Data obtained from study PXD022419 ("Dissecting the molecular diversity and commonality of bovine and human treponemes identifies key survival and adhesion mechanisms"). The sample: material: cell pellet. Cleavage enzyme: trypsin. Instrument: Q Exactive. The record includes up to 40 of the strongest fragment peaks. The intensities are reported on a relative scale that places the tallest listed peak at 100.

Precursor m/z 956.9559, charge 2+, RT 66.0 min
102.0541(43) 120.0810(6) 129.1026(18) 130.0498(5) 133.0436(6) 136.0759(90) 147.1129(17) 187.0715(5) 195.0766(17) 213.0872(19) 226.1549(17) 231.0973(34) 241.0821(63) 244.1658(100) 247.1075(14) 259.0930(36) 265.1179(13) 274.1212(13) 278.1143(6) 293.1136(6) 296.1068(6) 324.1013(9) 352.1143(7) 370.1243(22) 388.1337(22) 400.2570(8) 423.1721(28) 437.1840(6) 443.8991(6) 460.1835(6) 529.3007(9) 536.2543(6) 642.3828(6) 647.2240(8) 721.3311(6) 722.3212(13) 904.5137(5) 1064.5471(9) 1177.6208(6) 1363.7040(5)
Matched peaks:
147.11 → y1 +K
244.17 → y2 +P
400.26 → y4 +GV
529.30 → y5 +E
642.38 → y6 +I
904.51 → y8 +YV
1064.55 → y9 +C(cam)
1177.62 → y10 +L
259.09 → b2 +EE
388.13 → b3 +E
129.10 → y1-H2O
226.15 → y2-H2O
241.08 → b2-H2O
370.12 → b3-H2O
102.05 → a1
231.10 → a2
187.07 → internal EG
265.12 → internal EY-CO
274.12 → internal LC(cam)
278.11 → internal YGG
293.11 → internal EY
296.11 → internal C(cam)Y-CO
324.10 → internal C(cam)Y
423.17 → internal C(cam)YV
437.18 → internal LC(cam)Y
536.25 → internal LC(cam)YV
133.04 → imm(C(cam))
136.08 → imm(Y)
Match: EEEYGGALC(cam)YVIEGVPK - 99%
PTMs: carbamidomethylation on C9; Molecular formula: C85H129N19O29S; Mass error: +2.5 ppm; Explained intensity: 84%; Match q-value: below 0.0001